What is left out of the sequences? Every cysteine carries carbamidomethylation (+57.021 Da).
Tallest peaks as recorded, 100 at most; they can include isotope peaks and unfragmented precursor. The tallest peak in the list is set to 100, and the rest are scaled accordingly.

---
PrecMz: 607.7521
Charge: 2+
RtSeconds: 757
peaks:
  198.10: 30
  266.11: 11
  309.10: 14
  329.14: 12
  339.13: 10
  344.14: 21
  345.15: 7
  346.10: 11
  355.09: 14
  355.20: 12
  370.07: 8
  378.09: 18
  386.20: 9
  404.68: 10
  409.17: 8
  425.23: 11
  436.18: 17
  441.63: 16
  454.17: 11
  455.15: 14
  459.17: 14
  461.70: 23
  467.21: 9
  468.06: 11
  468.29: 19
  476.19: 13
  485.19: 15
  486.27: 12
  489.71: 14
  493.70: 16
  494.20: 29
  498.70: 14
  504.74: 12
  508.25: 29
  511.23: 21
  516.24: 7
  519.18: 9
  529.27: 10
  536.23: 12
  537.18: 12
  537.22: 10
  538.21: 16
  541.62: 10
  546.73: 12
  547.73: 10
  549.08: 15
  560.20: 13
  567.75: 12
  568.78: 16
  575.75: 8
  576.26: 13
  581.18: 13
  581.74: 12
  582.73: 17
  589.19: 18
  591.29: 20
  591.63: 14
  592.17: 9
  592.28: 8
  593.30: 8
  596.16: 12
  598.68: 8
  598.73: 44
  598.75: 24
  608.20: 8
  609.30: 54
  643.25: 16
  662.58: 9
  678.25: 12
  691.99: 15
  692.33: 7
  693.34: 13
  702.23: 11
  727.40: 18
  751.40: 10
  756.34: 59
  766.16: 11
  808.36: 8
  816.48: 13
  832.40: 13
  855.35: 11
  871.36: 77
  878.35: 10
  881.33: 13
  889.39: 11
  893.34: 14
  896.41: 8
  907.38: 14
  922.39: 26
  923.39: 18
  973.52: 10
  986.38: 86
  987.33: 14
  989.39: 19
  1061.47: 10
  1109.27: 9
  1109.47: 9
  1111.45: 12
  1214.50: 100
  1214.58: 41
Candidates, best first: {"DLDDM(ox)TFGER": "firm"}
Modified residues: oxidation on M5; Formula: C49H75N13O21S; Matched intensity: 34%; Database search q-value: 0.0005; Protein's organism: Saccharomyces cerevisiae; Measured neutral mass: 1213.490 Da; Stretches of unproven order: D1-L2, M5-T6, F7-R10
Fragment annotation: 344.14 = b3, 436.18 = y7++, 459.17 = b4, 461.70 = y8-CH4SO++, 485.19 = y8-NH3++, 493.70 = y8++, 508.25 = y4, 591.29 = y5-H2O, 592.28 = y5-NH3, 598.75 = p-H2O++, 643.25 = b6-CH4SO, 756.34 = y6, 871.36 = y7, 893.34 = b8-H2O, 922.39 = y8-CH4SO, 923.39 = y8-CH4SO 13C, 986.38 = y8, 1214.50 = p

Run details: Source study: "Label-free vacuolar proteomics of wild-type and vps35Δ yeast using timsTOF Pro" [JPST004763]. The sample under study is from Saccharomyces cerevisiae. Experimental condition: strain: BY4741; material: isolated vacuoles; genotype: wild type; time: stationary phase. The proteins had been digested by trypsin. Instrument = timsTOF Pro.